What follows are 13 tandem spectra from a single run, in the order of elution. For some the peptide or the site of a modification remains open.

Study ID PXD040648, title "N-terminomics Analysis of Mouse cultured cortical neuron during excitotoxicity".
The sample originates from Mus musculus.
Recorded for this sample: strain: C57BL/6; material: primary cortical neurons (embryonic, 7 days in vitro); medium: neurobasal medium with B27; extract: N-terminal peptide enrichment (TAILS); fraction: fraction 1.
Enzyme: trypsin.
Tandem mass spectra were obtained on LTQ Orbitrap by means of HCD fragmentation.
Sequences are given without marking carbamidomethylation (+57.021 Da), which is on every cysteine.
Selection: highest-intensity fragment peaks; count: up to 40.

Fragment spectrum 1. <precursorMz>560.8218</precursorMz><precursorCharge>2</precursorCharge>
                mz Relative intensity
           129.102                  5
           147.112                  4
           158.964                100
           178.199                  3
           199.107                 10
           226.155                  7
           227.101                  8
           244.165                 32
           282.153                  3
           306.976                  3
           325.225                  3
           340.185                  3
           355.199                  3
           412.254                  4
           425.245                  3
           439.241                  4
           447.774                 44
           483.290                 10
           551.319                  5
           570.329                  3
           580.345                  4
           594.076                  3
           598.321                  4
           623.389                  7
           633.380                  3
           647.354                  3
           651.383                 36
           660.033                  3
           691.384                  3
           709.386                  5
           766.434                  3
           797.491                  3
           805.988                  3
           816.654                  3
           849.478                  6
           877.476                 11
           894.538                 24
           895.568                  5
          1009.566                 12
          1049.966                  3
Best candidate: PEPAK(me2)SAPAPK (prob. 85%)
Annotated peaks: y9++ = 447.774, y2+ = 244.165, y9+ = 894.538, b9+ = 877.476, y5+ = 483.290, a2+ = 199.107, b2+ = 227.101, y2-H2O+ = 226.155, a9+ = 849.478, y1-H2O+ = 129.102, b7+ = 709.386, b5+ = 551.319, b9++ = 439.241, y1+ = 147.112, y4+ = 412.254, internal PAK(me2)SAP = 580.345, y8+ = 797.491, b7-H2O+ = 691.384, y6+ = 570.329, internal PAK(me2) = 325.225, b7++ = 355.199

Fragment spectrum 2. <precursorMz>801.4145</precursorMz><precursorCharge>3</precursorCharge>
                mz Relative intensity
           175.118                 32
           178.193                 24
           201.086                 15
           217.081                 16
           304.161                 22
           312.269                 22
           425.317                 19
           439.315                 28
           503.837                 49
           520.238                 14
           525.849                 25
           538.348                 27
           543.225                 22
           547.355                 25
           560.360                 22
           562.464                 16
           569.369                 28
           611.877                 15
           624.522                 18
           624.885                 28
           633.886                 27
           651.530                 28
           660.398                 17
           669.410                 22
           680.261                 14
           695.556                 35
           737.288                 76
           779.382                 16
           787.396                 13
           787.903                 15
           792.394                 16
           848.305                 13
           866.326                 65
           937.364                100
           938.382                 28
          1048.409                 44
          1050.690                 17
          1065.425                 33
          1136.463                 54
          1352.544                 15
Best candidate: (me2+4)-TK(me2+4)VK(me2+4)AAPEESEAQAEGCSEER (prob. 90%)
Annotated peaks: y8+ = 937.364, y6+ = 737.288, y7+ = 866.326, y10+ = 1136.463, y9-NH3+ = 1048.409, b6+ = 695.556, y9+ = 1065.425, y1+ = 175.118, b10++ = 569.369, b11-H2O++ = 624.885, b11++ = 633.886, b9++ = 525.849, b12++ = 669.410, b10-H2O++ = 560.360, y2+ = 304.161, b5+ = 624.522, b9+ = 1050.690, b12-H2O++ = 660.398, internal ES = 217.081, internal EA = 201.086, y12+ = 1352.544, y4+ = 520.238, y5+ = 680.261, y7-H2O+ = 848.305

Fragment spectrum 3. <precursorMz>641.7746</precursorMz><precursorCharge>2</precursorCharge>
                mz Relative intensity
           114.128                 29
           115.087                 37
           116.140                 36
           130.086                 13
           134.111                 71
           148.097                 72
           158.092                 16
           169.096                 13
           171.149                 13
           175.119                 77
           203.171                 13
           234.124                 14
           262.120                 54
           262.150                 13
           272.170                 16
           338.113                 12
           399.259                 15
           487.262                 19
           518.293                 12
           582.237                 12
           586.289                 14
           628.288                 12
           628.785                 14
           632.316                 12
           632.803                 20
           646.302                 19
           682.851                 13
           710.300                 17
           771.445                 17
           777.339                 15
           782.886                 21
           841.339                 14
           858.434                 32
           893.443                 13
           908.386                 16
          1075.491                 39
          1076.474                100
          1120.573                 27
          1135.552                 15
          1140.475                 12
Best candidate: (me2)-NPAMMQEMM(ox)R (prob. 45%); or (me2)-NPAMMQEM(ox)MR (prob. 40%)
The peaks do not settle the modification site.
Annotated peaks, taking the likeliest candidate: y9-CH4SO+ = 1076.474, y1+ = 175.119, a1+ = 115.087, y5-CH4SO+ = 646.302, y5+ = 710.300, y7-CH4SO+ = 908.386, y1-NH3+ = 158.092, y6-CH4SO+ = 777.339, y6+ = 841.339, y9+ = 1140.475, y4+ = 582.237

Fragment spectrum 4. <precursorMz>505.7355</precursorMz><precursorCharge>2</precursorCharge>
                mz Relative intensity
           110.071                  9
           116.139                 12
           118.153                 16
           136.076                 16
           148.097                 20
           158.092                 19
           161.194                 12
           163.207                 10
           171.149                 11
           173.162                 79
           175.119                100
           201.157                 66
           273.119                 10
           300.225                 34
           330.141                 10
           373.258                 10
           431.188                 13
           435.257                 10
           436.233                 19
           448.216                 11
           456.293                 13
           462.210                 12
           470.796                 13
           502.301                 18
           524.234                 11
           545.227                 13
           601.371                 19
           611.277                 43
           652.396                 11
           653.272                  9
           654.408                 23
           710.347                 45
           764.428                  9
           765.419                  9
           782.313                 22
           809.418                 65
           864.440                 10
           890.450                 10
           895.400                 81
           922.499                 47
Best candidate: (me2)-SLEEMSMR (prob. 90%)
Annotated peaks: y1+ = 175.119, y7+ = 895.400, a2+ = 201.157, y6+ = 782.313, y1-NH3+ = 158.092, y4+ = 524.234, y5+ = 653.272

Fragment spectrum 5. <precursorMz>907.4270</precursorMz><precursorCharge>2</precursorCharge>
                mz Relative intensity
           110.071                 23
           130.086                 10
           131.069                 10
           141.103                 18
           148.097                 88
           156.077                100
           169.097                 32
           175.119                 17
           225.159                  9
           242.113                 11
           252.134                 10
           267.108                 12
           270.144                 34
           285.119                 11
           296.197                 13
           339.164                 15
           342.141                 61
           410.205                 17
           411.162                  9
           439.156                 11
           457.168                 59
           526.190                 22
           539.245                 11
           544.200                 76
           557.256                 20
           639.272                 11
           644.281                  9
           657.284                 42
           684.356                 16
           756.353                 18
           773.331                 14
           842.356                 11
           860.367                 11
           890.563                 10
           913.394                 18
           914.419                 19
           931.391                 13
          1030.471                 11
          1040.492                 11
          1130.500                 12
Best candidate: no peptide assigned

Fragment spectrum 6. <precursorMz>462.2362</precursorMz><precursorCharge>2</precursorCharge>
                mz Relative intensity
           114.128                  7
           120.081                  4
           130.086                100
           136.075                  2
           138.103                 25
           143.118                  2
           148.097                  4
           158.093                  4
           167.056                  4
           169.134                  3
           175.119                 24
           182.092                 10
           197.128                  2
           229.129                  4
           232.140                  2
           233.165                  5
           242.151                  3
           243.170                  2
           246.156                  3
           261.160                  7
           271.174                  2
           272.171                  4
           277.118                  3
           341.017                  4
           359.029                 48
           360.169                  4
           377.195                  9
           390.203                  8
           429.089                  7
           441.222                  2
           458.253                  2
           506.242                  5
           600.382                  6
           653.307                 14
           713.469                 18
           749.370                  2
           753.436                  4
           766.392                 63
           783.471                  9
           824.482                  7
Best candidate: (me2)-ELFEMAR (prob. 90%)
Annotated peaks: a1+ = 130.086, y6+ = 766.392, y1+ = 175.119, y5+ = 653.307, y3+ = 377.195, internal LFE = 390.203, internal LF = 261.160, internal LF-CO = 233.165, y4+ = 506.242, y3-NH3+ = 360.169, y2-NH3+ = 229.129, y1-NH3+ = 158.093, Imm-F = 120.081, internal FE = 277.118, y2+ = 246.156, y6-NH3+ = 749.370, a2+ = 243.170

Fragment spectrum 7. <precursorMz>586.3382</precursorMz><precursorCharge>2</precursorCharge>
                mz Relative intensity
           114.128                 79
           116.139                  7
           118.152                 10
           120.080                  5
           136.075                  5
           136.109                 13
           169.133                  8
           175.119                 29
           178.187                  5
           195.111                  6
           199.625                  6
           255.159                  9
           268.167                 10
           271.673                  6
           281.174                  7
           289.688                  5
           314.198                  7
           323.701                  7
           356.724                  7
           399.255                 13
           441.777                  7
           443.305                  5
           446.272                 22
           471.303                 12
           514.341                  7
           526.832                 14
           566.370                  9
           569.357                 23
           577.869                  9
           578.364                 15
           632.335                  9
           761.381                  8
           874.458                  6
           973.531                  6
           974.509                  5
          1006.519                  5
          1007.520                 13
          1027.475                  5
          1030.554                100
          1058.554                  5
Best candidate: (me2)-LGVLEADSAIR (prob. 90%)
Annotated peaks: y10+ = 1030.554, a1+ = 114.128, y1+ = 175.119, y4+ = 446.272, y6+ = 632.335, y7+ = 761.381, y9+ = 973.531, y8+ = 874.458

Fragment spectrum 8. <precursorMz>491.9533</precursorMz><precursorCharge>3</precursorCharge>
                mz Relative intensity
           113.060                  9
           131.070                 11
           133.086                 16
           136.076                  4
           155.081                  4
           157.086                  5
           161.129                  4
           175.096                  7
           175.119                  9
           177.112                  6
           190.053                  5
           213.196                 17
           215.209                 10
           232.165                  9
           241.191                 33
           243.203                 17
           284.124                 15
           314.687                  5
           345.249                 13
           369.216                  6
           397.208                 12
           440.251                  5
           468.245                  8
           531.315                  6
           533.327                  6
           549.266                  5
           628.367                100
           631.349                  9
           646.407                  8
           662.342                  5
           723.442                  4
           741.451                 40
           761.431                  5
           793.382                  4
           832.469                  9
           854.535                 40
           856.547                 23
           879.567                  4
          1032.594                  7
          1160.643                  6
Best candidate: (me2)-AITGASLADIMAK(me2)R (prob. 40%)
Annotated peaks: y7+ = 832.469, y1+ = 175.119, y12++ = 631.349, y5+ = 646.407, y9+ = 1032.594, y4+ = 533.327, y11+ = 1160.643, y6+ = 761.431

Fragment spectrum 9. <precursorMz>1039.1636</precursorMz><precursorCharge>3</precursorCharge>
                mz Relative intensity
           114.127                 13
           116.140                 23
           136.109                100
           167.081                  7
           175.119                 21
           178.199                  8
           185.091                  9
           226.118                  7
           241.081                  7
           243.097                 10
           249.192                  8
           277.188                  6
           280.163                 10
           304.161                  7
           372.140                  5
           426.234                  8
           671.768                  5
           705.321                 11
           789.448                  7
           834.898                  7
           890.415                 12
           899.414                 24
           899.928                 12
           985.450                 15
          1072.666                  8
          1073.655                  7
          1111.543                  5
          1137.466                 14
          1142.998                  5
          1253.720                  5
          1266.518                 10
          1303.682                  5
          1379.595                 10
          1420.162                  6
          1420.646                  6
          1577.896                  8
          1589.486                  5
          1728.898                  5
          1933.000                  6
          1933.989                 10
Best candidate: (me2+4)-MLPSLQESLDGDEK(me2+4)ELESSEEGGSAEER (prob. 40%)
Annotated peaks: a1+ = 136.109, y16++ = 899.414, y1+ = 175.119, y18++ = 985.450, y11+ = 1137.466, y16-H2O++ = 890.415, y7+ = 705.321, y12+ = 1266.518, y13+ = 1379.595, internal PS = 185.091, internal PSLQ = 426.234, a2+ = 249.192, internal PS-H2O = 167.081, y2+ = 304.161, y15++ = 834.898, b2+ = 277.188, y26++ = 1420.162, y21++ = 1142.998

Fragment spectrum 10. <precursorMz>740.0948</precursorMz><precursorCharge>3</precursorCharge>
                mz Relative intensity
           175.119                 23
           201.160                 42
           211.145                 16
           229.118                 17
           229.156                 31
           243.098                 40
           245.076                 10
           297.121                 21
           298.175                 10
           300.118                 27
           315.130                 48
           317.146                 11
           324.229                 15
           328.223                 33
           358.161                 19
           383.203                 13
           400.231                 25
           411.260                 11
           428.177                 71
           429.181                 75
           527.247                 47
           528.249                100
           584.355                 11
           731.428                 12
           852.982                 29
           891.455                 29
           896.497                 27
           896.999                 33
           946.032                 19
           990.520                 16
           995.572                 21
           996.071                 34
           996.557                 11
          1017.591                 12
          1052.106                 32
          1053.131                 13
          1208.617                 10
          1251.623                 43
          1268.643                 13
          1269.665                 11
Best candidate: (me2)-SIVVSPILIPENQRQPFPR (prob. 40%)
Annotated peaks: internal ENQR = 528.249, y10-NH3+ = 1251.623, a2+ = 201.160, y17++ 13C = 996.071, y15++ 13C = 896.999, b3+ = 328.223, y18++ = 1052.106, b2+ = 229.156, y14++ = 852.982, y15++ = 896.497, y1+ = 175.119, y17++ = 995.572, y16++ = 946.032, b2-H2O+ = 211.145, internal PIL = 324.229, y10+ = 1268.643, internal SPIL = 411.260, internal SPI = 298.175

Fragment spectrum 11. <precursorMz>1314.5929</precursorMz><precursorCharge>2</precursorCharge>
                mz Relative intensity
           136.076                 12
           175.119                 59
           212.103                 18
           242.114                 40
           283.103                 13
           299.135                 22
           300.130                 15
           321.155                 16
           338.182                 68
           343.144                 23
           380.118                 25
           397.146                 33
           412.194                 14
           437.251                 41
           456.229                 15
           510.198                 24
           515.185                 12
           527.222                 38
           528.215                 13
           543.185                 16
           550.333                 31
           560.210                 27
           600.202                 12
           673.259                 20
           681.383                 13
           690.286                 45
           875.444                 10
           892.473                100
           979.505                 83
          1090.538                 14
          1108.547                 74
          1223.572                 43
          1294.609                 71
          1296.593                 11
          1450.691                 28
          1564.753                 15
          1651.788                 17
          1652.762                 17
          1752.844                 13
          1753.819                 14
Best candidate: (carb)-AQGNNYGQTSNGVADESPNMLVYR (prob. 85%)
Annotated peaks: y7+ = 892.473, y8+ = 979.505, y9+ = 1108.547, y11+ = 1294.609, y2+ = 338.182, y1+ = 175.119, y10+ = 1223.572, y3+ = 437.251, b4-NH3+ = 397.146, y4+ = 550.333, y13+ = 1450.691, internal PNM = 343.144, internal SPN = 299.135, internal PN = 212.103, y15+ = 1651.788, y2-NH3+ = 321.155, internal PNML = 456.229, y14+ = 1564.753, b3+ = 300.130, y9-H2O+ = 1090.538, b3-NH3+ = 283.103, b5+ = 528.215, Imm-Y = 136.076, y7-NH3+ = 875.444

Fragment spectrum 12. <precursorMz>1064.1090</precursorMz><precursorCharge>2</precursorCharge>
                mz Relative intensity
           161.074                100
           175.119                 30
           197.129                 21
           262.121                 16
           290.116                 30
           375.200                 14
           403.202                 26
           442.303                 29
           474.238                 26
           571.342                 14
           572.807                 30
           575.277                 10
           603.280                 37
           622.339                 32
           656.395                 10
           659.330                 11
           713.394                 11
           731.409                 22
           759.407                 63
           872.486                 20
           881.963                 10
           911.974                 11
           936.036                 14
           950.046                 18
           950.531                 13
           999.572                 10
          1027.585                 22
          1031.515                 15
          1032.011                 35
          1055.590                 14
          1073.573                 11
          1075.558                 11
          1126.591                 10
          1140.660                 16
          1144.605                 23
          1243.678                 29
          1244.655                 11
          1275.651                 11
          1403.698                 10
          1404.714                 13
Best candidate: (me2)-CTLAEK(me2)LGGSAVISLEGK(me2)PL (prob. 90%)
Annotated peaks: a1+ = 161.074, b6+ = 759.407, b5+ = 603.280, b12++ = 622.339, b2+ = 290.116, b11++ = 572.807, y4+ = 442.303, b12+ = 1243.678, b4+ = 474.238, b3+ = 403.202, b11+ = 1144.605, a6+ = 731.409, b7+ = 872.486, b18++ = 950.046, a2+ = 262.121, a3+ = 375.200, precursor-NH3++ = 1055.590, y5+ = 571.342, b14-H2O++ = 713.394, b10+ = 1073.573, b11-H2O+ = 1126.591

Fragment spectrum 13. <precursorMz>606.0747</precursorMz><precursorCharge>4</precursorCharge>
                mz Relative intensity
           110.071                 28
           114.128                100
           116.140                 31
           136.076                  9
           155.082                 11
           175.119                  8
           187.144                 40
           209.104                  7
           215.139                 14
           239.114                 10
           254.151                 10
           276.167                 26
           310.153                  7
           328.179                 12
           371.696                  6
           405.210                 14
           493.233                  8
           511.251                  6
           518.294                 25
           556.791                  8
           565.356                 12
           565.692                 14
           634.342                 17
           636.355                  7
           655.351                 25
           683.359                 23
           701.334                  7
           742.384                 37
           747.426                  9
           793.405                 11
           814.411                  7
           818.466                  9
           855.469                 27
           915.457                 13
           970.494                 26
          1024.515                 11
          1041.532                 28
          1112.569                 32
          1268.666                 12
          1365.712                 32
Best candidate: (me2)-LTLYDIAHTPGVAADLSHIETR (prob. 90%)
Annotated peaks: a1+ = 114.128, internal TL-CO = 187.144, y6+ = 742.384, y13+ = 1365.712, y10+ = 1112.569, y9+ = 1041.532, Imm-H = 110.071, y7+ = 855.469, y2+ = 276.167, y8+ = 970.494, y4+ = 518.294, y5+ = 655.351, y13++ = 683.359, b5+ = 634.342, y3+ = 405.210, internal TL = 215.139, y12+ = 1268.666, y5++ = 328.179, internal PG = 155.082, y15-H2O++ = 793.405, y9-NH3+ = 1024.515, internal HT = 239.114, internal PGV = 254.151, Imm-Y = 136.076, b7+ = 818.466, b6+ = 747.426, internal TLYD = 493.233, y10++ = 556.791, y1+ = 175.119, internal AH = 209.104, internal AHT = 310.153, y6++ = 371.696, internal PGVAAD = 511.251